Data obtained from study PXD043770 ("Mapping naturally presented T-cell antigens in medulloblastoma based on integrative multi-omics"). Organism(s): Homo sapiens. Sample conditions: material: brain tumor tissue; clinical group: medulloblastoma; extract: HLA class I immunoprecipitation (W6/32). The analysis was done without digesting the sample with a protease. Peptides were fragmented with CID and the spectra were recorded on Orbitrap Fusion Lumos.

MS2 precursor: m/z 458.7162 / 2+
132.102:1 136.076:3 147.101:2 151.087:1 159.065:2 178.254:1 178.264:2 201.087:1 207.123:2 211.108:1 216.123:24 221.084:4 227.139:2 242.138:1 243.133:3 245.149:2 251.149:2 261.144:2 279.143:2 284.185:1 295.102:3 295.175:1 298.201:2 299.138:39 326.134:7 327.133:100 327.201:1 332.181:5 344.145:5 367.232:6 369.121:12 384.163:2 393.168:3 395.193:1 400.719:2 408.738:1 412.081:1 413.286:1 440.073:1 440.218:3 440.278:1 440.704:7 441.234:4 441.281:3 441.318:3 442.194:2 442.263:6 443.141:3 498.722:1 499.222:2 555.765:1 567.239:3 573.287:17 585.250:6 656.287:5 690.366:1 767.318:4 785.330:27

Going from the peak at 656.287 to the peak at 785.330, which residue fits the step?
The gap equals 129.043 and corresponds to glutamate (E), which has a residue mass of 129.043.

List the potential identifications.
- EVDPGSAEL, very high

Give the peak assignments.
| m/z | ion |
|---|---|
| 132.102 | y1 |
| 261.144 | y2 |
| 332.181 | y3 |
| 573.287 | y6 |
| 344.145 | b3 |
| 585.250 | b6 |
| 656.287 | b7 |
| 785.330 | b8 |
| 243.133 | y2-18 |
| 211.108 | b2-18 |
| 326.134 | b3-18 |
| 567.239 | b6-18 |
| 767.318 | b8-18 |
| 442.194 | int. PGSAE |

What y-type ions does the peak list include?
y1, y2, y3 and y6.

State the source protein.
Fatty acid synthase (FASN, P49327), residues 1485 to 1493.

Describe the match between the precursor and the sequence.
Computed m/z 458.7165, giving -0.8 ppm error.